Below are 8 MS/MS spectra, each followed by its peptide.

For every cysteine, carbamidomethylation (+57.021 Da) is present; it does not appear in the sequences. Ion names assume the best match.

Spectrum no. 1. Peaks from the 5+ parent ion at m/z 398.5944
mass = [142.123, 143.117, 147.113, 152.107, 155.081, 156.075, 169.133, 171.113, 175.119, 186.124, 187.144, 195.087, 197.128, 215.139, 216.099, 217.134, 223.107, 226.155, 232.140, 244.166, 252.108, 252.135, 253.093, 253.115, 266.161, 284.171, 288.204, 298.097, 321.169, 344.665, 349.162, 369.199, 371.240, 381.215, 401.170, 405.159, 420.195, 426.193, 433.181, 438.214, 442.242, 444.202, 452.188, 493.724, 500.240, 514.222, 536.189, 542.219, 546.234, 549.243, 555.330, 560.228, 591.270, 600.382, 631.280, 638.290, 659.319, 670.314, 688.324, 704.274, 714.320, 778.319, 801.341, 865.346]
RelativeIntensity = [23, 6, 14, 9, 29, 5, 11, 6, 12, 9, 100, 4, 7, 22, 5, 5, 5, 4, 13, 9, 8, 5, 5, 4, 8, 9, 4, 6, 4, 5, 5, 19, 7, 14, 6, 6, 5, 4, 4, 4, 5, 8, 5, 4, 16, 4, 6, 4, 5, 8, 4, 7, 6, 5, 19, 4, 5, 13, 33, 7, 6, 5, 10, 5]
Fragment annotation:
* 147.11 = y1+ +K
* 284.17 = y2+ +H
* 444.20 = y3+ +C
* 591.27 = y4+ +F
* 688.32 = y5+ +P
* 344.67 = y5++
* 215.14 = b2+ +TL
* 266.16 = y2-H2O+
* 426.19 = y3-H2O+
* 197.13 = b2-H2O+
* 187.14 = a2+
* 252.11 = GGH internal
* 349.16 = PGGH internal
* 405.16 = PFC internal
* 542.22 = PFCH internal
* 549.24 = PGGHAE internal
Possible sequences:
1. TLTPGGHAEHDGKPFCHK: probable

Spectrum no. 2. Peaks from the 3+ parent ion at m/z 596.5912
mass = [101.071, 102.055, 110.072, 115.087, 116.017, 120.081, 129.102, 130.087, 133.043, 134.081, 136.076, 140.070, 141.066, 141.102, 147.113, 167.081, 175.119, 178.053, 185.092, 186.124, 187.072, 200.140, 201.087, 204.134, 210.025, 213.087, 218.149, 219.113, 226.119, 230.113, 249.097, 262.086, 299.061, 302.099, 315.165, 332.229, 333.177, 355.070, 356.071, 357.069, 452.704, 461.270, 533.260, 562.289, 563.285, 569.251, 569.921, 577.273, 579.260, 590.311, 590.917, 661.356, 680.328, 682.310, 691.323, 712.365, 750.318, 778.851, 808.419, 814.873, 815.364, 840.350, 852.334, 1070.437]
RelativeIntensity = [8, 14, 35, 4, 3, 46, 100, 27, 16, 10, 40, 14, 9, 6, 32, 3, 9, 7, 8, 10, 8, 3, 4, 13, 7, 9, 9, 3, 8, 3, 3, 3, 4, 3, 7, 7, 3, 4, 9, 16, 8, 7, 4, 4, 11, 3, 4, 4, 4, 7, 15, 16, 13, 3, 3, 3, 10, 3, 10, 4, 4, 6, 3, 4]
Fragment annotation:
* 147.11 = y1+ +K
* 204.13 = y2+ +G
* 333.18 = y3+ +E
* 533.26 = y5+ +AE
* 680.33 = y6+ +F
* 840.35 = y7+ +C
* 1070.44 = y9+ +ET
* 750.32 = y13++
* 129.10 = y1-H2O+
* 130.09 = y1-NH3+
* 186.12 = y2-H2O+
* 315.17 = y3-H2O+
* 133.04 = a1+
* 590.92 = parent-NH3+++
* 302.10 = ADD internal
* 102.06 = imm(E)
* 120.08 = imm(F)
Possible sequences:
1. CKADDKETCFAEEGK: secure

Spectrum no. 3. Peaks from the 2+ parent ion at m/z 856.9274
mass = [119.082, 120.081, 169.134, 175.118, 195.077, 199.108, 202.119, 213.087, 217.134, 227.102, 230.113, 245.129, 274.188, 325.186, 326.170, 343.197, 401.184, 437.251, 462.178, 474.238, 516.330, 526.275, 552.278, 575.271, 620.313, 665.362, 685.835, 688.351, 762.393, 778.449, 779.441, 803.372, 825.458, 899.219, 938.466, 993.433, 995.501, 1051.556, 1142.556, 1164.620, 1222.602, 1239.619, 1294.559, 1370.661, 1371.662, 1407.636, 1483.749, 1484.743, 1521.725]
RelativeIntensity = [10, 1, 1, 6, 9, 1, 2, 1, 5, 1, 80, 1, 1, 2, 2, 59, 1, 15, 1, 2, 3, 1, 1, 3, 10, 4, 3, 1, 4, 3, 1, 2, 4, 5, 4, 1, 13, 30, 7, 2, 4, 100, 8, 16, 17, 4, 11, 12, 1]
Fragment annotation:
* 175.12 = y1+ +R
* 274.19 = y2+ +V
* 437.25 = y3+ +Y
* 552.28 = y4+ +D
* 665.36 = y5+ +L
* 778.45 = y6+ +L
* 995.50 = y8+ +GC
* 1239.62 = y10+ +PF
* 620.31 = y10++
* 1370.66 = y11+ +M
* 685.84 = y11++
* 1483.75 = y12+ +L
* 230.11 = b2+ +TQ
* 343.20 = b3+ +L
* 474.24 = b4+ +M
* 1222.60 = y10-NH3+
* 213.09 = b2-NH3+
* 325.19 = b3-H2O+
* 326.17 = b3-NH3+
* 202.12 = a2+
* 217.13 = PF-CO internal
* 245.13 = PF internal
* 462.18 = PFGC internal
* 688.35 = PFGCLL internal
* 120.08 = imm(F)
* 1371.66 = y11+ isotope
* 1484.74 = y12+ isotope
Possible sequences:
1. TQLMPFGCLLDYVR: secure

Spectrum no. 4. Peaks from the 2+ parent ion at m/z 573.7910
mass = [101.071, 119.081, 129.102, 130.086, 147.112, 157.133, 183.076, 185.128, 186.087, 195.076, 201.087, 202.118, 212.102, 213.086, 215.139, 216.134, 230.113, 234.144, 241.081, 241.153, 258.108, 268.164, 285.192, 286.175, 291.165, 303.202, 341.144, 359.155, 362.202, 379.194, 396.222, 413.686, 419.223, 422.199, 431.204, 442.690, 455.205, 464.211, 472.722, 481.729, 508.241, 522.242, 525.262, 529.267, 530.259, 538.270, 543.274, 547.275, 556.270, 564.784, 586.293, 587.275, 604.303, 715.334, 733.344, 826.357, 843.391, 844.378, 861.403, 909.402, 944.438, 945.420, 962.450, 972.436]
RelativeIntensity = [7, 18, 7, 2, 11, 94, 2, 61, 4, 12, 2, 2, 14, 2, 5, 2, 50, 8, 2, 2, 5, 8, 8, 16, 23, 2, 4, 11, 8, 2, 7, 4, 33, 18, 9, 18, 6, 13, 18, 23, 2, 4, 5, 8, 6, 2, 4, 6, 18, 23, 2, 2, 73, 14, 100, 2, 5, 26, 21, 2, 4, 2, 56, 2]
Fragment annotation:
* 147.11 = y1+ +K
* 234.14 = y2+ +S
* 291.17 = y3+ +G
* 362.20 = y4+ +A
* 419.22 = y5+ +G
* 604.30 = y7+ +GQ
* 733.34 = y8+ +E
* 861.40 = y9+ +Q
* 431.20 = y9++
* 962.45 = y10+ +T
* 481.73 = y10++
* 538.27 = y11++ +L
* 185.13 = b2+ +AL
* 286.18 = b3+ +T
* 543.27 = b5+ +QE
* 129.10 = y1-H2O+
* 130.09 = y1-NH3+
* 216.13 = y2-H2O+
* 529.27 = y6-H2O+
* 530.26 = y6-NH3+
* 586.29 = y7-H2O+
* 587.28 = y7-NH3+
* 715.33 = y8-H2O+
* 843.39 = y9-H2O+
* 844.38 = y9-NH3+
* 422.20 = y9-H2O++
* 944.44 = y10-H2O+
* 945.42 = y10-NH3+
* 472.72 = y10-H2O++
* 268.16 = b3-H2O+
* 396.22 = b4-H2O+
* 525.26 = b5-H2O+
* 157.13 = a2+
* 564.78 = parent-H2O++
* 186.09 = GQ internal
* 202.12 = TQ-CO internal
* 212.10 = TQ-H2O internal
* 215.14 = LT internal
* 230.11 = TQ internal
* 258.11 = QE internal
* 341.14 = TQE-H2O internal
* 359.16 = TQE internal
* 101.07 = imm(Q)
Possible sequences:
1. ALTQEGQGAGSK: secure

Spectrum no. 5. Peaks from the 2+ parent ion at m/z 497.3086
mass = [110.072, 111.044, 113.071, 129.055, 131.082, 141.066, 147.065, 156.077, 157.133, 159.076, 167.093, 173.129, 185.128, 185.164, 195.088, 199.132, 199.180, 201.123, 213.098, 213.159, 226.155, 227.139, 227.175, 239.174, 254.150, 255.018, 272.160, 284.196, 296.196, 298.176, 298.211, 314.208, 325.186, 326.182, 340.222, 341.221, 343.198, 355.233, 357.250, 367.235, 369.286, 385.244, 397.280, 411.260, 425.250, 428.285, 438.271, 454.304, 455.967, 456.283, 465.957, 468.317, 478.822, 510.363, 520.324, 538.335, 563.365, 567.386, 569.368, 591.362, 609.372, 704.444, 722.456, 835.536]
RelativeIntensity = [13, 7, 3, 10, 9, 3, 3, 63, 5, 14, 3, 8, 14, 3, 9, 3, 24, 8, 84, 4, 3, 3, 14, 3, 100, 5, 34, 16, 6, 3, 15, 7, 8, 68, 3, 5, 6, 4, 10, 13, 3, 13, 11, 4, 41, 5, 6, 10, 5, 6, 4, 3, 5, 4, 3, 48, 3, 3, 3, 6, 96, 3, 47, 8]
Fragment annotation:
* 156.08 = y1+ +H
* 213.10 = y2+ +G
* 326.18 = y3+ +L
* 425.25 = y4+ +V
* 538.34 = y5+ +L
* 609.37 = y6+ +A
* 722.46 = y7+ +L
* 835.54 = y8+ +L
* 159.08 = b2+ +AS
* 272.16 = b3+ +L
* 385.24 = b4+ +L
* 456.28 = b5+ +A
* 569.37 = b6+ +L
* 195.09 = y2-H2O+
* 141.07 = b2-H2O+
* 254.15 = b3-H2O+
* 367.24 = b4-H2O+
* 438.27 = b5-H2O+
* 131.08 = a2+
* 357.25 = a4+
* 428.29 = a5+
* 157.13 = LA-CO internal
* 173.13 = SL-CO internal
* 185.13 = LA internal
* 185.16 = LV-CO internal
* 199.18 = LL-CO internal
* 201.12 = SL internal
* 213.16 = LV internal
* 227.18 = LL internal
* 284.20 = ALV internal
* 296.20 = SLL-H2O internal
* 298.21 = LLA internal
* 314.21 = SLL internal
* 397.28 = LALV internal
* 110.07 = imm(H)
Possible sequences:
1. ASLLALVLGH: secure

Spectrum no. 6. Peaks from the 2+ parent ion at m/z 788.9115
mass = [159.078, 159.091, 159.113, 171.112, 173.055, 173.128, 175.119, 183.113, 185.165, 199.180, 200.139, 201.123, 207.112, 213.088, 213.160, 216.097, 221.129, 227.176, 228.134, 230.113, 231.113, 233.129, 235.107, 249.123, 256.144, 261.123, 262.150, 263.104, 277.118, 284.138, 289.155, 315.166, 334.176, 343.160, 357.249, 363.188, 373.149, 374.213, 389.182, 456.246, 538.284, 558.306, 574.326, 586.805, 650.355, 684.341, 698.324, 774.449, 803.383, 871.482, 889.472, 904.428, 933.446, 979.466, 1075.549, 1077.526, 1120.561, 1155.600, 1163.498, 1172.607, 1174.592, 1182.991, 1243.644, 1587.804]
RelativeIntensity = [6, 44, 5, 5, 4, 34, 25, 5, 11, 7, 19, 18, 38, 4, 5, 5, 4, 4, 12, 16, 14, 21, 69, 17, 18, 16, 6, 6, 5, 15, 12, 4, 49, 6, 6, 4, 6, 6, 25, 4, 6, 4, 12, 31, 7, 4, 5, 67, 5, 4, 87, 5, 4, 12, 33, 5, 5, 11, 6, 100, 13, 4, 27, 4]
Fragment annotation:
* 175.12 = y1+ +R
* 374.21 = y3+ +AQ
* 574.33 = y5+ +SL
* 774.45 = y7+ +SL
* 889.47 = y8+ +N[Deamidated]
* 1075.55 = y9+ +W
* 538.28 = y9++
* 1172.61 = y10+ +P
* 586.81 = y10++
* 1243.64 = y11+ +A
* 235.11 = b2+ +SF
* 334.18 = b3+ +V
* 803.38 = b7+
* 207.11 = a2+
* 171.11 = VA internal
* 173.13 = SL-CO internal
* 183.11 = SL-H2O internal
* 201.12 = SL internal
* 256.14 = PW-CO internal
* 284.14 = PW internal
* 159.09 = imm(W)
Possible sequences:
1. SFVAPWN[Deamidated]SLSLAQR: secure

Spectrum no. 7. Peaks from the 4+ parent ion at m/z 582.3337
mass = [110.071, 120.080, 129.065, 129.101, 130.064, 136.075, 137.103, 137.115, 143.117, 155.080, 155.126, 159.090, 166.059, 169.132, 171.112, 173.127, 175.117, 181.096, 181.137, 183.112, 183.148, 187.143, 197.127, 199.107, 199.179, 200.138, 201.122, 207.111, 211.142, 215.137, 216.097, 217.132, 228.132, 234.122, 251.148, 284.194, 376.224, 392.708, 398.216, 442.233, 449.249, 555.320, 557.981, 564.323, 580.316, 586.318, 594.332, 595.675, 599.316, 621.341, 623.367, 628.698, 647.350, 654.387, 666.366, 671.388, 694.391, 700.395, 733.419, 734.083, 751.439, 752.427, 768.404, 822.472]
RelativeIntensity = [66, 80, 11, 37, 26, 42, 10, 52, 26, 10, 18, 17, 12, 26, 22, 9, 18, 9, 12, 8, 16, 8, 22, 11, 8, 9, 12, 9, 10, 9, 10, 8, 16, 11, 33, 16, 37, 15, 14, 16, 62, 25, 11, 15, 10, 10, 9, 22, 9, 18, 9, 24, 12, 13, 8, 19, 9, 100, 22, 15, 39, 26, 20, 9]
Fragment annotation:
* 175.12 = y1+ +R
* 594.33 = y10++
* 557.98 = y14+++
* 595.68 = y15+++ +L
* 628.70 = y16+++ +V
* 671.39 = y17+++ +Q
* 700.40 = y18+++ +S
* 733.42 = y19+++ +V
* 752.43 = y20+++ +G
* 129.07 = b2+ +AG
* 228.13 = b3+ +V
* 200.14 = a3+
* 110.07 = imm(H)
* 120.08 = imm(F)
Possible sequences:
1. AGVSQVLNRLTFASTLSHLRR: probable

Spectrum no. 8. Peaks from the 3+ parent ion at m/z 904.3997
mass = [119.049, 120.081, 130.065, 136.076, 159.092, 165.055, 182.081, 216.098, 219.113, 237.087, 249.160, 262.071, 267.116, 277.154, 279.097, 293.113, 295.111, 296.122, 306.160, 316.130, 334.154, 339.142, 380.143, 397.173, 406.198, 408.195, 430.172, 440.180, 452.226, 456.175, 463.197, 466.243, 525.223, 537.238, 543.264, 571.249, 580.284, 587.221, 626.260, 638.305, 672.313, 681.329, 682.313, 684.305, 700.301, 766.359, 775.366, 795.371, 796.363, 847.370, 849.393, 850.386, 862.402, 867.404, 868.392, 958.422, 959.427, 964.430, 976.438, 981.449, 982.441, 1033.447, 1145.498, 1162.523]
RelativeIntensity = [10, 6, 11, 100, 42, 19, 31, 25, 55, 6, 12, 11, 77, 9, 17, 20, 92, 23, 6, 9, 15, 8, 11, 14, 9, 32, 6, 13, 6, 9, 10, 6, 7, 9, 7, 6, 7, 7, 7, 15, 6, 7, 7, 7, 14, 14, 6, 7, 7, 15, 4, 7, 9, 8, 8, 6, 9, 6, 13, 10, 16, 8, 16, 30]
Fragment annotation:
* 182.08 = y1+ +Y
* 296.12 = y2+ +N
* 397.17 = y3+ +T
* 525.22 = y4+ +Q
* 638.31 = y5+ +L
* 775.37 = y6+ +H
* 862.40 = y7+ +S
* 976.44 = y8+ +N
* 1162.52 = y9+ +W
* 295.11 = b2+ +YM
* 408.20 = b3+ +I
* 571.25 = b4+ +Y
* 700.30 = b5+ +E
* 847.37 = b6+ +F
* 1033.45 = b7+ +W
* 279.10 = y2-NH3+
* 380.14 = y3-NH3+
* 958.42 = y8-H2O+
* 959.43 = y8-NH3+
* 1145.50 = y9-NH3+
* 766.36 = y13-H2O++
* 267.12 = a2+
* 543.26 = a4+
* 216.10 = TN internal
* 249.16 = IY-CO internal
* 277.15 = IY internal
* 293.11 = YE internal
* 306.16 = FW-CO internal
* 316.13 = WE internal
* 334.15 = FW internal
* 339.14 = NSH internal
* 406.20 = IYE internal
* 430.17 = WEN internal
* 440.18 = YEF internal
* 452.23 = NSHL internal
* 463.20 = EFW internal
* 537.24 = MIYE internal
* 626.26 = YEFW internal
* 120.08 = imm(F)
* 136.08 = imm(Y)
* 159.09 = imm(W)
Possible sequences:
1. YMIYEFWENSSVWNSHLQTNY: secure

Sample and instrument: Sample organism: Homo sapiens. Frag. method: HCD.